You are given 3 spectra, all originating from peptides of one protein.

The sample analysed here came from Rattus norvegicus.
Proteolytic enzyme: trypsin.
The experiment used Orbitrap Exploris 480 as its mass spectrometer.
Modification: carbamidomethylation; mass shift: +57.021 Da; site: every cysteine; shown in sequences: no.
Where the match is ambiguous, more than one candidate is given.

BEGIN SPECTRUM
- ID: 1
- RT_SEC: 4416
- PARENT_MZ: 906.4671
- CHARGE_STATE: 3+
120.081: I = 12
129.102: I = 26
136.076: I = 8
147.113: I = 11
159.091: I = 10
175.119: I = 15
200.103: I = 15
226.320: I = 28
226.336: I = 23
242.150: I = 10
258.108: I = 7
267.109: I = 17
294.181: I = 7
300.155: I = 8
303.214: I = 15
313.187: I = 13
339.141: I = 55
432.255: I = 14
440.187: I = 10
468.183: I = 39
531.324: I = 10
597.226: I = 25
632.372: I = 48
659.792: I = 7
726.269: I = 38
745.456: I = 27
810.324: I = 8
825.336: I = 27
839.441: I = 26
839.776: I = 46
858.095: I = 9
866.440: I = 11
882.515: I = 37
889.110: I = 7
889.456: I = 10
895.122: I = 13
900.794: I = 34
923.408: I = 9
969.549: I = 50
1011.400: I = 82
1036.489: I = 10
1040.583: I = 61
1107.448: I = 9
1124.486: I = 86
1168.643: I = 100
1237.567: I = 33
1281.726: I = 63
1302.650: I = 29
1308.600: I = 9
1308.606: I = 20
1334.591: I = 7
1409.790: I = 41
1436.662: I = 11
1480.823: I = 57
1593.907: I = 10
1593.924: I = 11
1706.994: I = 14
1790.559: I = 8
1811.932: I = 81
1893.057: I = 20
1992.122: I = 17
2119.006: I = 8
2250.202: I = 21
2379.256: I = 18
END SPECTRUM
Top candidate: SNHEEEVADLLAQIQASHITVERK
Certainty: very strong
Alternative assignments: none close
Peak identities:
ion	m/z
y1	147.113
y2	303.214
y3	432.255
y4	531.324
y5	632.372
y6	745.456
y7	882.515
y8	969.549
y9	1040.583
y10	1168.643
y11	1281.726
y12	1409.790
y13	1480.823
y14	1593.907
y15	1706.994
y17	1893.057
y18	1992.122
y20	2250.202
y21	2379.256
y22³⁺	839.441
b3	339.141
b4	468.183
b5	597.226
b6	726.269
b7	825.336
b9	1011.400
b10	1124.486
b11	1237.567
b12	1308.606
b13	1436.662
y1-H2O	129.102
a4	440.187
precursor-NH3³⁺	900.794
int(AQ)	200.103
int(QI)	242.150
int(HE)	267.109
int(EVA)	300.155
int(LAQ)	313.187
y22³⁺ iso1	839.776

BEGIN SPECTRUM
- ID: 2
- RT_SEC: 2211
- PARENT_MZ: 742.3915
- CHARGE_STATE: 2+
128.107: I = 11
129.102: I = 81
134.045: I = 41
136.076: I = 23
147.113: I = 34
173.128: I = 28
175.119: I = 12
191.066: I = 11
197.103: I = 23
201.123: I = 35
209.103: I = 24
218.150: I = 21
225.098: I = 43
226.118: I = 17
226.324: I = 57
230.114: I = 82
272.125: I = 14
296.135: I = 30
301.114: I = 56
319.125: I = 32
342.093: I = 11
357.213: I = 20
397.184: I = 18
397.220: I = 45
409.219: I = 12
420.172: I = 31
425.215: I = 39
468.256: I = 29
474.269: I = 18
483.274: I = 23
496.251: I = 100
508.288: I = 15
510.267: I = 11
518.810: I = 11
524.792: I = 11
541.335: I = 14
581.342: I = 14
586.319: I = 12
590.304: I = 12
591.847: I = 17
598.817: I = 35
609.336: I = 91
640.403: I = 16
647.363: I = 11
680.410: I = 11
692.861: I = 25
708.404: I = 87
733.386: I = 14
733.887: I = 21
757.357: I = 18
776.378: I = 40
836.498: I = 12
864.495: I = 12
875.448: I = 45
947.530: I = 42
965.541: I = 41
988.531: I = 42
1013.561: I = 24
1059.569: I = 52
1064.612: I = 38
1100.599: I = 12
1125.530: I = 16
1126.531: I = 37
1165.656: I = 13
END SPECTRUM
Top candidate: VTSHAIVKEVTQGD
Certainty: very strong
Alternative assignments: none close
Peak identities:
ion	m/z
y1	134.045
y2	191.066
y3	319.125
y4	420.172
y7	776.378
y8	875.448
y9	988.531
y10	1059.569
y11²⁺	598.817
y13²⁺	692.861
b2	201.123
b4	425.215
b5	496.251
b6	609.336
b7	708.404
b8	836.498
b9	965.541
b9²⁺	483.274
b10	1064.612
b11	1165.656
b12²⁺	647.363
y3-H2O	301.114
y11-NH3²⁺	590.304
b9-H2O	947.530
b9-H2O²⁺	474.269
a2	173.128
a4	397.220
a5	468.256
a6	581.342
a7	680.410
precursor-H2O²⁺	733.386
int(SH-CO)	197.103
int(HA)	209.103
int(SH)	225.098
int(TQ)	230.114
int(SHA)	296.135
int(VKE)	357.213
int(TSHA)	397.184
int(SHAI)	409.219
precursor-H2O²⁺ iso1	733.887

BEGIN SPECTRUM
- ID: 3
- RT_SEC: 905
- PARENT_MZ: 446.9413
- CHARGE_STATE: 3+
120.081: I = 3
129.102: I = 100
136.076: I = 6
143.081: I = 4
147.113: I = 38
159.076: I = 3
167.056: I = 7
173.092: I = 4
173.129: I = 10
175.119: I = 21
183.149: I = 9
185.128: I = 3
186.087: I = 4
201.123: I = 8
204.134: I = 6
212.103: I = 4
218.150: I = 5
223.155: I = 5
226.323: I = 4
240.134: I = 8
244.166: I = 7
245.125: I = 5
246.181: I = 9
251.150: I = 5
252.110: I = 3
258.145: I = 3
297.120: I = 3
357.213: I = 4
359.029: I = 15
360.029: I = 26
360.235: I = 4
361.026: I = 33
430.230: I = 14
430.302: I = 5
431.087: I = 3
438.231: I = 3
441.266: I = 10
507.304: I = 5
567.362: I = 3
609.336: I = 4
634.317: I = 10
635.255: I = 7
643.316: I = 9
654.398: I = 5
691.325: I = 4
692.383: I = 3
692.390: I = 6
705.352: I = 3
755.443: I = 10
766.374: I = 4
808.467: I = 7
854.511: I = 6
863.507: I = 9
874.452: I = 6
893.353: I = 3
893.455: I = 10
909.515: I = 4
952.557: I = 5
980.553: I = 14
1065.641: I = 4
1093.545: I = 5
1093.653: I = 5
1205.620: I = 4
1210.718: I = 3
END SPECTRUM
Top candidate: KVEKVTSHAIVK
Certainty: very strong
Alternative assignments: none close
Peak identities:
ion	m/z
y1	147.113
y2	246.181
y4	430.302
y5	567.362
y6	654.398
y7	755.443
y8	854.511
y11	1210.718
b3	357.213
b8	909.515
b9	980.553
y1-H2O	129.102
a9	952.557
precursor-NH3³⁺	441.266

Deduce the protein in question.
Neurofilament medium polypeptide (Nefm, P12839).

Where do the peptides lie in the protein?
SNHEEEVADLLAQIQASHITVERK (235-258), KVEKVTSHAIVK (829-840), VTSHAIVKEVTQGD (833-846).

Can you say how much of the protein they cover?
A total of 42 of 846 residues (5%).